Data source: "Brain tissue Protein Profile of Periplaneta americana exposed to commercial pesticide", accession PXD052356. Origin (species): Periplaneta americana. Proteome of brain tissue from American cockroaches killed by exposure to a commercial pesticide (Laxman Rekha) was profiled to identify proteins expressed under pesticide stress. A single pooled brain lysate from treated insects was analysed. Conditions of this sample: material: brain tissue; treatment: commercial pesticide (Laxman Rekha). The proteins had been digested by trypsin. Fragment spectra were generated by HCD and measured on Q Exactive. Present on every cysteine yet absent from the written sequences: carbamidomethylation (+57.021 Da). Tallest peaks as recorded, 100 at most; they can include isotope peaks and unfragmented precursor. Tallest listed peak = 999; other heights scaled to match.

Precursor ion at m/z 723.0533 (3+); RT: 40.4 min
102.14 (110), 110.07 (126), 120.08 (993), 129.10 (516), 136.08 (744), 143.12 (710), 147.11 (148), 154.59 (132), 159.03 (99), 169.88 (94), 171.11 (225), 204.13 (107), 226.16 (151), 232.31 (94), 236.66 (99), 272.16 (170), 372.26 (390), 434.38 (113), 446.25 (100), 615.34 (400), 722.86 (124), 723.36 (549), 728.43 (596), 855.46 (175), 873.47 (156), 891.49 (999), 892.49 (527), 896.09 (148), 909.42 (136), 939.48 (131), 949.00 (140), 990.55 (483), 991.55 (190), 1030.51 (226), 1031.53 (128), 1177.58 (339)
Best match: GITWN[Deamidated]KDTLFVYLENPKK
ID confidence: fairly high
Next best: n/a
PTMs: deamidation on N5 | Formula: C102H155N23O29 | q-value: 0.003 | Measured neutral mass: 2166.138 Da | Stretches of unproven order: G1-I2, N5-L9, E14-N15, P16-K17
Peaks accounted for: 891.49 = y7; 120.08 = imm. F; 136.08 = imm. Y; 143.12 = a2; 728.43 = y6; 892.49 = y7 iso1; 129.10 = y1-18; 990.55 = y8; 615.34 = y5; 372.26 = y3; 1177.58 = b10; 1030.51 = b9; 171.11 = b2; 991.55 = y8 iso1; 855.46 = y14^2; 272.16 = b3; 873.47 = y7-18; 226.16 = internal-PK; 147.11 = y1; 939.48 = y15-18^2; 446.25 = y7^2